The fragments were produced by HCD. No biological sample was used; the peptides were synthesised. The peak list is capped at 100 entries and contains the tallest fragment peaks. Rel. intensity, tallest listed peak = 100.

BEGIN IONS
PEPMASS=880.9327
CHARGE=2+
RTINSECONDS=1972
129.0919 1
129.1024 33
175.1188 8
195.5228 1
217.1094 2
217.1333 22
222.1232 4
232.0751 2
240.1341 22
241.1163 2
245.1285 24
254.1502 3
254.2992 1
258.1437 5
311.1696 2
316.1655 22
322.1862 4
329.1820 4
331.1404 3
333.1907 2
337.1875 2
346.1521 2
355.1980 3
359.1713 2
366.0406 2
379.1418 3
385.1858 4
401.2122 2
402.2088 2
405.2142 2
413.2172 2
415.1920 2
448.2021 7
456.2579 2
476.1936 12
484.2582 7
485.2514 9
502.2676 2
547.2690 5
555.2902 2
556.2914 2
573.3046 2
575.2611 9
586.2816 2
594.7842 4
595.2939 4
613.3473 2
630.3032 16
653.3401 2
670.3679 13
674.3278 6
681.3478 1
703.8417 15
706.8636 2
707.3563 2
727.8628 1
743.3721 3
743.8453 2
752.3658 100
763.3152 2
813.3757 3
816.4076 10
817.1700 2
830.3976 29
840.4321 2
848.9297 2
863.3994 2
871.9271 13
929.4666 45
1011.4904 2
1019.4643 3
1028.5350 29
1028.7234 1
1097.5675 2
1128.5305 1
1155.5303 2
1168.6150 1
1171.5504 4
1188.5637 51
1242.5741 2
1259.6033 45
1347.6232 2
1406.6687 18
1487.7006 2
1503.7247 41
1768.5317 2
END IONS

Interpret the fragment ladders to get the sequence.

The 2+ precursor at m/z 880.9327 corresponds to a neutral mass of 1759.851 Da.

y series, C-terminal end first, starting from the mass of water plus a proton (19.018):
y1 175.1188: +156.1010 = R
y2 322.1862: +147.0674 = F
y3 485.2514: +163.0652 = Y
y4 613.3473: +128.0959 = K
y5 670.3679: +57.0206 = G
y6 830.3976: +160.0297 = C(+57.02)
y7 929.4666: +99.0690 = V
y8 1028.5350: +99.0684 = V
y9 1188.5637: +160.0287 = C(+57.02)
y10 1259.6033: +71.0396 = A
y11 1406.6687: +147.0654 = F
y12 1503.7247: +97.0560 = P
MH+ exceeds the last y ion by 257.13, corresponding to possibly A + W, or E + K, or R + T

From the N-terminus, the b series, with one proton (1.007) as its origin:
b2 258.1437: +257.1364 = possibly A + W, or E + K, or R + T
b3 355.1980: +97.0543 = P
b4 502.2676: +147.0696 = F
b5 573.3046: +71.0370 = A

What the steps support is {257.1364}PFAC[+57.0215]VVC[+57.0215]GKYFR; they leave the rest open.

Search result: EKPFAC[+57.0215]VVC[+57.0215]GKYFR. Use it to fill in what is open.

EK weighs 257.138, for the gap of 257.1364.
Peptide mass: 1759.854 Da (calculated).

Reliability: firm
Peak labels:
* 752.3658 = y12(2+)
* 1188.5637 = y9
* 1259.6033 = y10
* 929.4666 = y7
* 1503.7247 = y12
* 1028.5350 = y8
* 830.3976 = y6
* 245.1285 = int(PF)
* 217.1333 = int(PF-28)
* 240.1341 = b2-18
* 316.1655 = int(PFA)
* 1406.6687 = y11
* 630.3032 = y10(2+)
* 703.8417 = y11(2+)
* 670.3679 = y5
* 871.9271 = p-18(2+)
* 476.1936 = int(PFAC[+57.0215])
* 816.4076 = y13(2+)
* 575.2611 = int(PFAC[+57.0215]V)
* 485.2514 = y3
* 175.1188 = y1
* 484.2582 = b4-18
* 258.1437 = b2
* 594.7842 = y9(2+)
* 322.1862 = y2
* 1171.5504 = y9-17
* 813.3757 = y6-17
* 355.1980 = b3
* 379.1418 = int(FAC[+57.0215])
* 232.0751 = int(AC[+57.0215])
* 241.1163 = b2-17
* 573.3046 = b5
* 337.1875 = b3-18
* 555.2902 = b5-18
* 743.8453 = y12-17(2+)
* 613.3473 = y4
* 1242.5741 = y10-17
* 653.3401 = y5-17
* 502.2676 = b4
* 346.1521 = int(C[+57.0215]GK)